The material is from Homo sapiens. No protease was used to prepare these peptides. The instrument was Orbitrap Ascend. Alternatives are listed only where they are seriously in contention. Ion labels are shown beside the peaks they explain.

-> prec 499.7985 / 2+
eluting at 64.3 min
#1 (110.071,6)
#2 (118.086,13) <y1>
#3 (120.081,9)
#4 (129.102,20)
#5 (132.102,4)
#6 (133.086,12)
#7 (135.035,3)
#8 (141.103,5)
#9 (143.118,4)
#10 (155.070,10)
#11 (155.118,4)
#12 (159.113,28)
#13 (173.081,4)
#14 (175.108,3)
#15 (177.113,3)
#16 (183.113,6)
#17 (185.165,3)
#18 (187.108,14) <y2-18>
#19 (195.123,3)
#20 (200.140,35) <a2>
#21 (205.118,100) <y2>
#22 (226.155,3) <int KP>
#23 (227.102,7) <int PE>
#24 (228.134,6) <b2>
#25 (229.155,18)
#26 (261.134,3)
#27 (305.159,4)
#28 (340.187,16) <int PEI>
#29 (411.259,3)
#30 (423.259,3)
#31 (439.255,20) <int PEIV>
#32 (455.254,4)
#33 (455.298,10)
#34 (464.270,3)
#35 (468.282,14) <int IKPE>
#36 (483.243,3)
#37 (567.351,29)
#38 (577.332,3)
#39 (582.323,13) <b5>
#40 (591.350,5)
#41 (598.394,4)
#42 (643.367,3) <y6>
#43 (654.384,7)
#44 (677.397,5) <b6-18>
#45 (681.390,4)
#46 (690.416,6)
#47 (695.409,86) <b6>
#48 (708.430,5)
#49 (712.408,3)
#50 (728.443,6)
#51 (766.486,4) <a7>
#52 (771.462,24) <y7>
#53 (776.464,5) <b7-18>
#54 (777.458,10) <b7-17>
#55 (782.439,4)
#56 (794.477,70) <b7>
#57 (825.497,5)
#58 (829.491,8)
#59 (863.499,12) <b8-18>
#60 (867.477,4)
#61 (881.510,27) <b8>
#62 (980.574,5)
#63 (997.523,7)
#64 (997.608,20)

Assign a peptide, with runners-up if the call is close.
1) NIKPEIVSV, 99%

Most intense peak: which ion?
The peak at m/z 205.118 is assigned to y2, which represents the last 2 residues (SV), charge 1+.